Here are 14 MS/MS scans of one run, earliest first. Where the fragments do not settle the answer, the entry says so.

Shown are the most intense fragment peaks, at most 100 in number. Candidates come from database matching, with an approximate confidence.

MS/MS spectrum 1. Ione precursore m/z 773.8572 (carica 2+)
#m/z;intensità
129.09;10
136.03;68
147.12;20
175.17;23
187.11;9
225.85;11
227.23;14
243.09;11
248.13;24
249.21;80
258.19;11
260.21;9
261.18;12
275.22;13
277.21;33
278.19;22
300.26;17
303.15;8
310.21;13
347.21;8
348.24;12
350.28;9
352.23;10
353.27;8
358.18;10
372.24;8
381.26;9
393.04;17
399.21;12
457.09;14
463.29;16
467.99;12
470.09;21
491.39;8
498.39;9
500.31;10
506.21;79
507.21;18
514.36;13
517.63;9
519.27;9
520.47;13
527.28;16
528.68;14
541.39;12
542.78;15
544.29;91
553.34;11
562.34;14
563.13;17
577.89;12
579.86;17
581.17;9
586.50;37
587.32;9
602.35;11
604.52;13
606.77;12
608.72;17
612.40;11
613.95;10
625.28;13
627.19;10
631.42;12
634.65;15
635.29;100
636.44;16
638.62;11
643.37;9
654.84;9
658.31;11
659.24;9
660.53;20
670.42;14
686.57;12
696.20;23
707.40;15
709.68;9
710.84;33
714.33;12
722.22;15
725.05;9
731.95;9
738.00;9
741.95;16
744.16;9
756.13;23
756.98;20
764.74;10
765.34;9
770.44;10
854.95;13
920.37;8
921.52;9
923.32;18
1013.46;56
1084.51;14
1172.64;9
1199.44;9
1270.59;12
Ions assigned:
* 129.09 = y1-18
* 147.12 = y1
* 243.09 = y2-18
* 249.21 = a2
* 261.18 = y2
* 277.21 = b2
* 300.26 = y3-18
* 348.24 = b3
* 463.29 = b4
* 506.21 = a5
* 527.28 = y5-17
* 544.29 = y5
* 631.42 = b6
* 764.74 = prec-18^2
* 1013.46 = y9
* 1084.51 = y10
* 1199.44 = y11
* 1270.59 = y12
Best candidate: YLADAPQ(+0.98)QDPEGNK
Conf.: 0.60
Other possibilities: YLADAPQQ(+0.98)DPEGNK, 0.40
Measured neutral mass: 1545.700 Da

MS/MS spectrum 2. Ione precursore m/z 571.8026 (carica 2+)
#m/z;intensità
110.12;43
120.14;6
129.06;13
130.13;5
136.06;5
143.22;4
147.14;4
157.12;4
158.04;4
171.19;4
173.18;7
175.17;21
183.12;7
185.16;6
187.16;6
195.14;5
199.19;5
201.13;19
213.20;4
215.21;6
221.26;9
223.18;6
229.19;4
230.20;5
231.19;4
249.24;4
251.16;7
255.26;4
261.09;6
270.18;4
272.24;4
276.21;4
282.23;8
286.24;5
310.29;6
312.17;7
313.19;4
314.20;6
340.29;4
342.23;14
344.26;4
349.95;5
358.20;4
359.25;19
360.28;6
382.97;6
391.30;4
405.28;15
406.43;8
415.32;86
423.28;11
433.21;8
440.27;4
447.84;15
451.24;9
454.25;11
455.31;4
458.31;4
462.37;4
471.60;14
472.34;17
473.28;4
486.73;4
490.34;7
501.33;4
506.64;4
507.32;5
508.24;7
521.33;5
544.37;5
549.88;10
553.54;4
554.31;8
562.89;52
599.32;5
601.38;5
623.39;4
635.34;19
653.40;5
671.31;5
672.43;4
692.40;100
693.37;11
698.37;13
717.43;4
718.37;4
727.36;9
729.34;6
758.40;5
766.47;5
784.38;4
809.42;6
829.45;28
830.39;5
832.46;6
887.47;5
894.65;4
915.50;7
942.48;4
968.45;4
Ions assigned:
* 110.12 = immonium H
* 136.06 = immonium Y
* 157.12 = y1-18
* 173.18 = a2
* 175.17 = y1
* 183.12 = b2-18
* 201.13 = b2
* 286.24 = a3
* 314.20 = b3
* 342.23 = y3-17
* 359.25 = y3
* 360.28 = y3 isotope
* 415.32 = y7^2
* 423.28 = a4
* 433.21 = b4-18
* 451.24 = b4
* 454.25 = y4-18
* 472.34 = y4
* 473.28 = y4 isotope
* 490.34 = b5-18
* 508.24 = b5
* 562.89 = prec-18^2
* 635.34 = y5
* 653.40 = b6-18
* 671.31 = b6
* 692.40 = y6
* 693.37 = y6 isotope
* 766.47 = b7-18
* 784.38 = b7
* 829.45 = y7
* 830.39 = y7 isotope
* 942.48 = y8
* 968.45 = b9
Best candidate: Q(+0.98)ALHGYLPSR
Conf.: 0.99
Modifications: deamidation on Q1
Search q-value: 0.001
Measured neutral mass: 1141.591 Da

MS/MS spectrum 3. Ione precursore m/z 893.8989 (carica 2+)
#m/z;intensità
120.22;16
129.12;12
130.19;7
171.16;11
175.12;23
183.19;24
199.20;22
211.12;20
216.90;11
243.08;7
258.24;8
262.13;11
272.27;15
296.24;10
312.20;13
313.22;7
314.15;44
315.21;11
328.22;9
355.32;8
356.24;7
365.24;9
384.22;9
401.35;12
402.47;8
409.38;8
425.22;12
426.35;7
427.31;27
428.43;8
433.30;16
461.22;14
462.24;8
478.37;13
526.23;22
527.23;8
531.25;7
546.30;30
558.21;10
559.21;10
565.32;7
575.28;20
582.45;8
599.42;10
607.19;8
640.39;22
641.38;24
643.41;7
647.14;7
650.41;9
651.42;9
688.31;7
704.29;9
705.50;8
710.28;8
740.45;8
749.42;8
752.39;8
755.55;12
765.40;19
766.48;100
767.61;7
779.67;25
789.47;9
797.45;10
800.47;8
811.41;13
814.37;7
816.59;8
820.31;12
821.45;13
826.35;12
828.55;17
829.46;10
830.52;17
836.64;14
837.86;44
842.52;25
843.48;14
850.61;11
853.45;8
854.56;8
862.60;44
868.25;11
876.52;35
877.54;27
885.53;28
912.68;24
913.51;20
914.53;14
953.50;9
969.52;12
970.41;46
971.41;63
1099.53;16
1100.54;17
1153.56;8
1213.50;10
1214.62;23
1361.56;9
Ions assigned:
* 120.22 = immonium F
* 175.12 = y1
* 183.19 = a2
* 211.12 = b2
* 262.13 = y2
* 312.20 = b3
* 409.38 = b4-18
* 425.22 = y3
* 427.31 = b4
* 428.43 = b4 isotope
* 526.23 = y4
* 527.23 = y4 isotope
* 546.30 = a5
* 607.19 = y11^2
* 640.39 = y5
* 688.31 = b6
* 755.55 = y6
* 800.47 = b7-17
* 842.52 = y7
* 843.48 = y7 isotope
* 970.41 = y9
* 1099.53 = y10
* 1213.50 = y11
Best candidate: LPTDFNEGASN(+0.98)NTYSR
Conf.: 0.55
Other possibilities: LPTDFNEGASNN(+0.98)TYSR, 0.40
Measured neutral mass: 1785.783 Da

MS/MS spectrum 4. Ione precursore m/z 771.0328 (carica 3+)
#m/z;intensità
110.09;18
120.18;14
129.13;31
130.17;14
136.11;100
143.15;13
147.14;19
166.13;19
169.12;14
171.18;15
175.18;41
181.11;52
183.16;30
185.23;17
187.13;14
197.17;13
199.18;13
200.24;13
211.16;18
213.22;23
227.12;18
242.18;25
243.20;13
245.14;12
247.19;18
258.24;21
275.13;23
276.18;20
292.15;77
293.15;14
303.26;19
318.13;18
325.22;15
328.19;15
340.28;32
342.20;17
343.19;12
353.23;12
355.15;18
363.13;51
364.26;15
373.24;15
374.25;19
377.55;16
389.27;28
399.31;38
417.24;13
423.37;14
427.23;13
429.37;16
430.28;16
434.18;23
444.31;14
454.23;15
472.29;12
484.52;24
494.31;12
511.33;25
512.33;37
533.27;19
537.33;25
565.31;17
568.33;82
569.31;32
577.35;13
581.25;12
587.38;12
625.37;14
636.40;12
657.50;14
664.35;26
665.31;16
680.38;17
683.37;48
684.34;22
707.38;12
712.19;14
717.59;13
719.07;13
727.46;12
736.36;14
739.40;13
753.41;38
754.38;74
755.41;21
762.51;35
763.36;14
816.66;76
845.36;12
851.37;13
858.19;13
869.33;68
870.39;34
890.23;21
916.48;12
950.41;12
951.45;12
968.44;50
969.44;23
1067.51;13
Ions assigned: none made
Best candidate: no confident match
Measured neutral mass: 2310.077 Da

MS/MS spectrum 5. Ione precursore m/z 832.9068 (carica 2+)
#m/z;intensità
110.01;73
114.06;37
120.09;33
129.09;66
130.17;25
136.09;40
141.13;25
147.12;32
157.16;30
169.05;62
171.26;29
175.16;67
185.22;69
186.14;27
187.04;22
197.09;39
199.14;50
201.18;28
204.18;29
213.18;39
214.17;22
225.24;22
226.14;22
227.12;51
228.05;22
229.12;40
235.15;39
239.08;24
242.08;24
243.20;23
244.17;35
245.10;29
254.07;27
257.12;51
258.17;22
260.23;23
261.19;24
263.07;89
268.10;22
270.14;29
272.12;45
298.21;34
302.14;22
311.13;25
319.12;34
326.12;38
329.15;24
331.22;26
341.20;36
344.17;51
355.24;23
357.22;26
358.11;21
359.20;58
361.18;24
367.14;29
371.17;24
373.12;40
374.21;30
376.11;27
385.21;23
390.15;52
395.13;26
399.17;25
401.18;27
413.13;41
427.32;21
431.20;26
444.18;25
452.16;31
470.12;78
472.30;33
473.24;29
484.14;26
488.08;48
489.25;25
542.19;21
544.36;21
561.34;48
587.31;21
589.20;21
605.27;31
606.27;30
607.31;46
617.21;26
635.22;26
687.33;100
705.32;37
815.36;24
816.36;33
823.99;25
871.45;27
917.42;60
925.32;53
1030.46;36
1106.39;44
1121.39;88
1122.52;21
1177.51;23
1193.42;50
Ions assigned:
* 114.06 = a1
* 120.09 = immonium F
* 129.09 = y1-18
* 147.12 = y1
* 204.18 = y2
* 229.12 = a2
* 239.08 = b2-18
* 257.12 = b2
* 302.14 = y3-17
* 319.12 = y3
* 326.12 = b3-18
* 344.17 = b3
* 390.15 = y4
* 413.13 = b4-18
* 431.20 = b4
* 470.12 = b5-18
* 488.08 = b5
* 489.25 = y5
* 617.21 = b6-18
* 635.22 = b6
* 687.33 = y7
* 816.36 = y8
* 823.99 = prec-18^2
* 917.42 = y9
* 1030.46 = y10
* 1177.51 = y11
Best candidate: (+42.01)-VDSSGFLTEPTVADGK
Conf.: 0.90
Modifications: acetylation on the N-terminus
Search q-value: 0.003
Measured neutral mass: 1663.799 Da

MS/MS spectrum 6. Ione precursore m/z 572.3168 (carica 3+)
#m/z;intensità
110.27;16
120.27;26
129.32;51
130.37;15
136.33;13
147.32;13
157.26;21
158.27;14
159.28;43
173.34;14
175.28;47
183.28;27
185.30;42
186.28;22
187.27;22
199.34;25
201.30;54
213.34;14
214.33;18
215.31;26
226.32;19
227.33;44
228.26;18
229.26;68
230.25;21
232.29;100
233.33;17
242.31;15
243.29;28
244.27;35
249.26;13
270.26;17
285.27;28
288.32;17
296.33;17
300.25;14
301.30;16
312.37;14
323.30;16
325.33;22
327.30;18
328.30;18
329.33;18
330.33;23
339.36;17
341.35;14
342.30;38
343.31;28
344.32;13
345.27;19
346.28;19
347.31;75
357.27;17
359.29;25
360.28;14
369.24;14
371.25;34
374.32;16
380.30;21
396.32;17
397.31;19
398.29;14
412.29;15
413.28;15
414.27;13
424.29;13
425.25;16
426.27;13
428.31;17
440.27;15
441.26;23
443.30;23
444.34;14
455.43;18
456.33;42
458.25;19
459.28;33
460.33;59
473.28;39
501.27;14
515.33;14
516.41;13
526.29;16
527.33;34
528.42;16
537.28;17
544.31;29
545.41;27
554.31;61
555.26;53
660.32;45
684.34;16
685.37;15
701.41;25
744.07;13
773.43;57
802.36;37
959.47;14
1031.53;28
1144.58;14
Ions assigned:
* 157.26 = y1-18
* 175.28 = y1
* 201.30 = a2
* 229.26 = b2
* 232.29 = y2
* 347.31 = y3
* 443.30 = b4
* 460.33 = y4
* 701.41 = y6
* 744.07 = y13^2
Best candidate: IDVDKLTQTQLIN(+0.98)GR
Conf.: 0.95
Modifications: deamidation on N13
Measured neutral mass: 1713.929 Da

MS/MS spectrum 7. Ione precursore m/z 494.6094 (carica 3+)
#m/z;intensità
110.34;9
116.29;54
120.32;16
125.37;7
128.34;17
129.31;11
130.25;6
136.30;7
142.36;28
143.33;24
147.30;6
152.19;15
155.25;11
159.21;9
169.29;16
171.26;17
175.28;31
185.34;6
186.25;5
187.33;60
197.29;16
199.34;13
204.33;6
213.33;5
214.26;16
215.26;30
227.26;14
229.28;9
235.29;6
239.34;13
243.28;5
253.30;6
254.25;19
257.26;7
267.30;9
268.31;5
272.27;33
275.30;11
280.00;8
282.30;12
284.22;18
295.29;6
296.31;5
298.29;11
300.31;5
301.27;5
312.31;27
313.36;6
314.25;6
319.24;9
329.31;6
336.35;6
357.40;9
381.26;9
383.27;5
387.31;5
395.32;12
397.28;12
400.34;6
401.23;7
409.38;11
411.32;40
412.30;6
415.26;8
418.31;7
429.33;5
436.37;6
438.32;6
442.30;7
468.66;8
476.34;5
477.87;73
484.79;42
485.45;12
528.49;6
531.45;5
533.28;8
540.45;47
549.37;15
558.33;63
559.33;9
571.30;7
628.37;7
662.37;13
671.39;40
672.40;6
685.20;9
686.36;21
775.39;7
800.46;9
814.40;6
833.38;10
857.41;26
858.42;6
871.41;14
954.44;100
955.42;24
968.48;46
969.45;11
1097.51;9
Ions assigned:
* 110.34 = immonium H
* 120.32 = immonium F
* 175.28 = y1
* 187.33 = a2
* 197.29 = b2-18
* 215.26 = b2
* 254.25 = b3-18
* 272.27 = b3
* 295.29 = y2-17
* 312.31 = y2
* 319.24 = y8^3
* 397.28 = b8-18^2
* 411.32 = y3
* 412.30 = y3 isotope
* 429.33 = y7^2
* 477.87 = y8^2
* 528.49 = b5
* 540.45 = y4-18 or y9-18^2
* 549.37 = y9^2
* 558.33 = y4
* 559.33 = y4 isotope
* 671.39 = y5
* 672.40 = y5 isotope
* 685.20 = y12^2
* 800.46 = y6
* 857.41 = y7
* 858.42 = y7 isotope
* 954.44 = y8
* 955.42 = y8 isotope
* 1097.51 = y9
Best candidate: LTGLE(+14.02)PGELFVHR
Conf.: 0.60
Other possibilities: LTGLEPGE(+14.02)LFVHR, 0.25
Measured neutral mass: 1480.806 Da

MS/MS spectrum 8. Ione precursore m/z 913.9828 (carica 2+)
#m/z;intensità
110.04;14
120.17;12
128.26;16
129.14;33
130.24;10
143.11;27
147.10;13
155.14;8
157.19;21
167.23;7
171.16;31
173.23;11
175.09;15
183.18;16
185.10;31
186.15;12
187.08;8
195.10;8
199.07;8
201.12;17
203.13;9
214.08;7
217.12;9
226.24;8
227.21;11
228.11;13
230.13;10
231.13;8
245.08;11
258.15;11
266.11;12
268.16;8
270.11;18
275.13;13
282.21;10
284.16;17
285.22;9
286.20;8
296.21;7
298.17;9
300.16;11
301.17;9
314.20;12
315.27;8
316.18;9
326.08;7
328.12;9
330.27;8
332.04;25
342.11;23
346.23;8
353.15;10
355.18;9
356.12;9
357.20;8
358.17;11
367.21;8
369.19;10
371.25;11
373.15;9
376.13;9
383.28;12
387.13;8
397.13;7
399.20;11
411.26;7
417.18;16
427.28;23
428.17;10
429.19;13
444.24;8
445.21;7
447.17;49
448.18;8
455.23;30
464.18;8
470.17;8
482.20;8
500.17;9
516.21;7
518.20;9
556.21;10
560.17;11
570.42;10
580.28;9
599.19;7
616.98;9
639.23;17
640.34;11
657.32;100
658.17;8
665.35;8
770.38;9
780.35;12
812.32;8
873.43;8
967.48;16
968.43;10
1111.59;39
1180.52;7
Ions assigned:
* 120.17 = immonium F
* 129.14 = y1-18
* 143.11 = a2
* 147.10 = y1
* 171.16 = b2
* 258.15 = y2-17
* 270.11 = b3
* 275.13 = y2
* 314.20 = y3-18
* 332.04 = y3
* 353.15 = b4-18
* 371.25 = b4
* 429.19 = y4-18
* 444.24 = a5
* 447.17 = y4
* 448.18 = y4 isotope
* 560.17 = y5
* 657.32 = y6
* 658.17 = y6 isotope
* 770.38 = y7
* 1111.59 = y10
Best candidate: AVVTTDEPPFIPIN(+0.98)GQK
Conf.: 0.98
Modifications: deamidation on N14
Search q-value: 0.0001
Protein: Uncharacterized protein (SPN3US_0230, G5DEX3)
Measured neutral mass: 1825.951 Da

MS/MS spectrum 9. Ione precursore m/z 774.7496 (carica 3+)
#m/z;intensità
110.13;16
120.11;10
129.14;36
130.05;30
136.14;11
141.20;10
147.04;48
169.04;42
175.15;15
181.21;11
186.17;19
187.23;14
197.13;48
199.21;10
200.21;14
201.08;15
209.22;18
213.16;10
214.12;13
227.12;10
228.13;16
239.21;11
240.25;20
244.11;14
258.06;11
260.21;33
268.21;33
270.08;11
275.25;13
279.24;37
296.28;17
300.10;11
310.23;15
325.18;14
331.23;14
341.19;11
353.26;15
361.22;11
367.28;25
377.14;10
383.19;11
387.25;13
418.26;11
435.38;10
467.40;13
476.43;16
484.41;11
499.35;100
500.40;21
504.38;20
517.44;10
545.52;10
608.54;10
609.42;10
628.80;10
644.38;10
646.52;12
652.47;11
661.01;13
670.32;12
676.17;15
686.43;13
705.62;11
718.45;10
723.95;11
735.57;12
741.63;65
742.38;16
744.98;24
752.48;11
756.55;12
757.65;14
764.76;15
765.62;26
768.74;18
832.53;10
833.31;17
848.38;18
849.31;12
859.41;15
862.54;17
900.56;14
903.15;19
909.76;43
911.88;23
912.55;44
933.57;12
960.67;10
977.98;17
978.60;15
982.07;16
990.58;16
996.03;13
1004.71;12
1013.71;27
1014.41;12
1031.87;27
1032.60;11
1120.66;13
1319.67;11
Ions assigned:
* 110.13 = immonium H
* 129.14 = y1-18
* 136.14 = immonium Y
* 147.04 = y1
* 169.04 = a2
* 197.13 = b2
* 260.21 = y2
* 268.21 = a3
* 296.28 = b3
* 331.23 = y3
* 367.28 = b4
* 499.35 = y5
* 500.40 = y5 isotope
* 504.38 = b5
* 545.52 = b11^2
* 718.45 = b7
* 741.63 = y21^3
* 744.98 = y14^2
* 768.74 = prec-18^3
* 903.15 = b17-18^2
* 909.76 = y17^2
* 911.88 = b17^2
* 933.57 = y8
* 960.67 = b18^2
* 977.98 = y18^2
* 996.03 = b19^2
* 1013.71 = y19^2
Best candidate: VPVAHTLDAANIADRYDPAAIK via the M+1 peak
Conf.: 0.99
Modifications: none
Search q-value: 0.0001
Measured neutral mass: 2321.227 Da (M+1 peak)

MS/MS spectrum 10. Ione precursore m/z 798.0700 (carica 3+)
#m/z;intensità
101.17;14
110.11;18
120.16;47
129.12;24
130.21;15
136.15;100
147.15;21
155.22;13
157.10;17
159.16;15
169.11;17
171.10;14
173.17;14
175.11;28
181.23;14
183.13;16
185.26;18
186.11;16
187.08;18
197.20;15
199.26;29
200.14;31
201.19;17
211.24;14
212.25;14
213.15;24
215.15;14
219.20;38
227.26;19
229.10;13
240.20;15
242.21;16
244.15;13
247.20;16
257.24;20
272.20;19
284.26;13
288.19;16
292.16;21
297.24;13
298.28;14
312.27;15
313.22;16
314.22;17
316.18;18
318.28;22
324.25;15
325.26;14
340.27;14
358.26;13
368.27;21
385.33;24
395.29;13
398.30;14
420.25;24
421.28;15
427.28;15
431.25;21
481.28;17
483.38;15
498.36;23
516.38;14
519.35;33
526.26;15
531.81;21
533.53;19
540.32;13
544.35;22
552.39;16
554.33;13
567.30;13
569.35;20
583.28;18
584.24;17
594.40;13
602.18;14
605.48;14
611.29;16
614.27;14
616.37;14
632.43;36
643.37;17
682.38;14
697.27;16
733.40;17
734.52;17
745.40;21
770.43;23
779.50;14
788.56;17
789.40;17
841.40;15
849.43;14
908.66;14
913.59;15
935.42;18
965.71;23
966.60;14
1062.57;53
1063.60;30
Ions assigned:
* 120.16 = immonium F
* 129.12 = y1-18
* 136.15 = immonium Y
* 147.15 = y1
* 219.20 = a2
* 247.20 = b2
* 316.18 = b3-18
* 420.25 = y4
* 519.35 = y5
* 632.43 = y6
* 745.40 = y7
* 770.43 = y14^2
* 908.66 = y8
* 1062.57 = y10
* 1063.60 = y10 isotope
Best candidate: FVSVNGTM(+15.99)LSNYPGYIIVGSEK via the M+1 peak
Conf.: 0.85
Other possibilities: FVSVN(+0.98)GTM(+15.99)LSNYPGYIIVGSEK, 0.15
Modifications: oxidation on M8
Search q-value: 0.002
Protein: Uncharacterized protein (SPN3US_0169, G5DER2)
Measured neutral mass: 2391.188 Da (M+1 peak)

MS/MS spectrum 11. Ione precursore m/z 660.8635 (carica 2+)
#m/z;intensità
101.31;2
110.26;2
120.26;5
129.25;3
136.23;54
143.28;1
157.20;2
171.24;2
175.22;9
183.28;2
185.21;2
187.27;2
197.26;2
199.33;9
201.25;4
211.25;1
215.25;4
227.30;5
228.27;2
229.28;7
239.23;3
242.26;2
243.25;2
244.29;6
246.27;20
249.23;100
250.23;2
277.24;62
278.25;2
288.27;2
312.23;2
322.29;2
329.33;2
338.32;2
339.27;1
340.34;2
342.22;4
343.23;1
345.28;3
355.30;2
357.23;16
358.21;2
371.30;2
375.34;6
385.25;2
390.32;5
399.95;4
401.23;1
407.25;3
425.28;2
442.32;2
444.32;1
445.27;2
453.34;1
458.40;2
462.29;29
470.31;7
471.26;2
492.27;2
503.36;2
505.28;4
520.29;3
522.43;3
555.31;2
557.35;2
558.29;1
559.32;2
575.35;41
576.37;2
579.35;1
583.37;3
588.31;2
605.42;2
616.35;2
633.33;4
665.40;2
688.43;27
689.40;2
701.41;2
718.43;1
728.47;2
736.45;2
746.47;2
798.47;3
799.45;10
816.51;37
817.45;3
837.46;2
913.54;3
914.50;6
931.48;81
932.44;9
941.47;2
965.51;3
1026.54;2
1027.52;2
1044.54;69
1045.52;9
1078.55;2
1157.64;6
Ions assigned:
* 175.22 = y1
* 229.28 = y2-17
* 246.27 = y2
* 249.23 = a2
* 277.24 = b2
* 357.23 = y3-18
* 375.34 = y3
* 390.32 = b3
* 445.27 = y4-17
* 462.29 = y4
* 505.28 = b4
* 575.35 = y5
* 576.37 = y5 isotope
* 633.33 = b5
* 688.43 = y6
* 689.40 = y6 isotope
* 746.47 = b6
* 798.47 = y7-18
* 799.45 = y7-17
* 816.51 = y7
* 817.45 = y7 isotope
* 913.54 = y8-18
* 914.50 = y8-17
* 931.48 = y8
* 932.44 = y8 isotope
* 1026.54 = y9-18
* 1044.54 = y9
* 1045.52 = y9 isotope
* 1157.64 = y10
Best candidate: YLIDQLLSEAR
Conf.: 0.99
Modifications: none
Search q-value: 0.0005
Measured neutral mass: 1319.712 Da

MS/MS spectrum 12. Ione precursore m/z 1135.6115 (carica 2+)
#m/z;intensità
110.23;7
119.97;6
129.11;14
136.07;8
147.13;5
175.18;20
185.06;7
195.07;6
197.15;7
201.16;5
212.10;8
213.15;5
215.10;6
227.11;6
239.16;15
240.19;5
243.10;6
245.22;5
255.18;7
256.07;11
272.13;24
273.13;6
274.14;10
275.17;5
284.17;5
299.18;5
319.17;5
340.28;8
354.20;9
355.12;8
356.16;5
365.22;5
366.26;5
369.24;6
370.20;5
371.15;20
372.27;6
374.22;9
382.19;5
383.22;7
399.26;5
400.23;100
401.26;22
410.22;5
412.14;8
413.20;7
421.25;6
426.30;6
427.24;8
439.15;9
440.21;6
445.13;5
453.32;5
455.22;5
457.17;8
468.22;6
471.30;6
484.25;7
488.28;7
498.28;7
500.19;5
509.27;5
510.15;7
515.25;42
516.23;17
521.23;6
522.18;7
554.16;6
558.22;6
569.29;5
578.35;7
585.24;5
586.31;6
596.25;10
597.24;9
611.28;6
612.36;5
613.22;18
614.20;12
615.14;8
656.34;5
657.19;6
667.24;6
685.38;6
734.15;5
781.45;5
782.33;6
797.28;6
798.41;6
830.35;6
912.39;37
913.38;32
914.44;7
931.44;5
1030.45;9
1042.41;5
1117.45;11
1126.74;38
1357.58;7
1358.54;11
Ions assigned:
* 175.18 = y1
* 239.16 = b2-17
* 255.18 = y2-17
* 256.07 = b2
* 272.13 = y2
* 354.20 = b3-17
* 371.15 = b3
* 372.27 = b3 isotope
* 382.19 = y3-18
* 383.22 = y3-17
* 400.23 = y3
* 401.26 = y3 isotope
* 484.25 = b4
* 498.28 = y4-17
* 515.25 = y4
* 516.23 = y4 isotope
* 558.22 = y10^2
* 585.24 = a5
* 596.25 = b5-17
* 613.22 = b5 or y5-17
* 656.34 = a6
* 667.24 = b6-17
* 830.35 = y7
* 912.39 = b8
* 931.44 = y8
Best candidate: VRDIEALDELLATLSDDKPR via the M+1 peak
Conf.: 0.99
Modifications: none
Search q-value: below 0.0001
Measured neutral mass: 2269.208 Da (M+1 peak)

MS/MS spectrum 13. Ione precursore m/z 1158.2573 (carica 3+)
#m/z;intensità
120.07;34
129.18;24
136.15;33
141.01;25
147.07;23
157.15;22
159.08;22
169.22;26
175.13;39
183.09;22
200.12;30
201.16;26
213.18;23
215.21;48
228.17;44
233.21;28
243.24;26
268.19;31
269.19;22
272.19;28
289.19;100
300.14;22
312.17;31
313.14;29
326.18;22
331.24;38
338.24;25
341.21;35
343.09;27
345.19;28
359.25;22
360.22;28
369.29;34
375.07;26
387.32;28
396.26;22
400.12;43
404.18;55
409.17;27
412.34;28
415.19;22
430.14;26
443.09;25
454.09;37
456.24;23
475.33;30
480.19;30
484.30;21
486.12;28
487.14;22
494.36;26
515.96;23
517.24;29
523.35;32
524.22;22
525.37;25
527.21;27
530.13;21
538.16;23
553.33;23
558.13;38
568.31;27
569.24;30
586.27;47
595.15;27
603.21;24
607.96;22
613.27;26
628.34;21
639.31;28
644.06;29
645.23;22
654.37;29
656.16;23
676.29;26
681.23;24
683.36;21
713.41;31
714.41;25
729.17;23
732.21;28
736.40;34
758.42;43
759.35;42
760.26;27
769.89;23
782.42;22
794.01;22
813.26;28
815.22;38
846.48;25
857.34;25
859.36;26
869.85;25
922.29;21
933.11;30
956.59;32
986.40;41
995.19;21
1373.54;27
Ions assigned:
* 129.18 = a2
* 136.15 = immonium Y
* 157.15 = b2 or y1-18
* 175.13 = y1
* 272.19 = b3
* 289.19 = y3
* 359.25 = b4
* 404.18 = y4
* 517.24 = y5
* 568.31 = b6-18
* 569.24 = b6-17
* 586.27 = b6
* 628.34 = y6-17
* 759.35 = y7
* 986.40 = y9
* 1373.54 = y14
Best candidate: GVDSQVYALAQGNILVGGAGASAGGSSVQVNQLN(+0.98)GGR
Conf.: 0.60
Other possibilities: GVDSQVYALAQGNILVGGAGASAGGSSVQVNQLNGGR(+0.98), 0.25
Measured neutral mass: 3471.750 Da

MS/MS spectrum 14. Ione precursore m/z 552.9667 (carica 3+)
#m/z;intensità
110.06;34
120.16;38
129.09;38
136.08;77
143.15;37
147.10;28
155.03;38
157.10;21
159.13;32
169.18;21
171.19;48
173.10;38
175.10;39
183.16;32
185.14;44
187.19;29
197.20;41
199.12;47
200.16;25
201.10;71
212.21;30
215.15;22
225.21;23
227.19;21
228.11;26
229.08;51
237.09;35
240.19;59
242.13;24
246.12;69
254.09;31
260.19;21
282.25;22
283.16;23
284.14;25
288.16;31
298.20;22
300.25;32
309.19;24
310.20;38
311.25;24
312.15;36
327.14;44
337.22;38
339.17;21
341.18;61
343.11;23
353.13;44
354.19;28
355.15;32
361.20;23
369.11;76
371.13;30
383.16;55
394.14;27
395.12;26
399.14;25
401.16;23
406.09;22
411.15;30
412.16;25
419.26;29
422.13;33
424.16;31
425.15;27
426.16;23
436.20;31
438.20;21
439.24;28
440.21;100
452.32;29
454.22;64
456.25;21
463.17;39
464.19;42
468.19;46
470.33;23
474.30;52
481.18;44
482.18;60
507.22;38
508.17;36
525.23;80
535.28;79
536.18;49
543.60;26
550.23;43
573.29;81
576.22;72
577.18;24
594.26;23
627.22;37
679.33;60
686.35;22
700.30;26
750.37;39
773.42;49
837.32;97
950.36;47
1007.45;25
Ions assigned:
* 157.10 = y1-18
* 175.10 = y1
* 212.21 = a2
* 240.19 = b2
* 288.16 = y2
* 309.19 = a3
* 337.22 = b3
* 394.14 = b4
* 401.16 = y3-18
* 419.26 = y3 or y7^2
* 454.22 = b9^2
* 481.18 = b5
* 550.23 = y4
* 594.26 = b6
* 679.33 = y5
* 750.37 = y6
* 837.32 = y7
* 950.36 = y8
Best candidate: (+26.02)-VNPGSIILSAEMMLR
Conf.: 0.90
Modifications: an acetaldehyde adduct on the N-terminus
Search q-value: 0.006
Measured neutral mass: 1655.878 Da

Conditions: Organism(s): Salmonella phage SPN3US. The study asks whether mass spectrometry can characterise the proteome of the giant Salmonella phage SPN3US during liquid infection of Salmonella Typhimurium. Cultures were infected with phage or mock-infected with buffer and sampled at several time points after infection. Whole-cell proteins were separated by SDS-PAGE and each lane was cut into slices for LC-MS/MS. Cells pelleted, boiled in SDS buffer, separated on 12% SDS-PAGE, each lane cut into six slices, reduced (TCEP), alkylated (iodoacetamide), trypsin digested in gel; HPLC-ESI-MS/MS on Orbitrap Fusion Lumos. Sample conditions: material: cells; medium: M9CA medium with glucose. Cleavage enzyme: trypsin. The mass spectrometer used for acquisition was Orbitrap Fusion Lumos. Fragment tolerance: 0.5 m/z.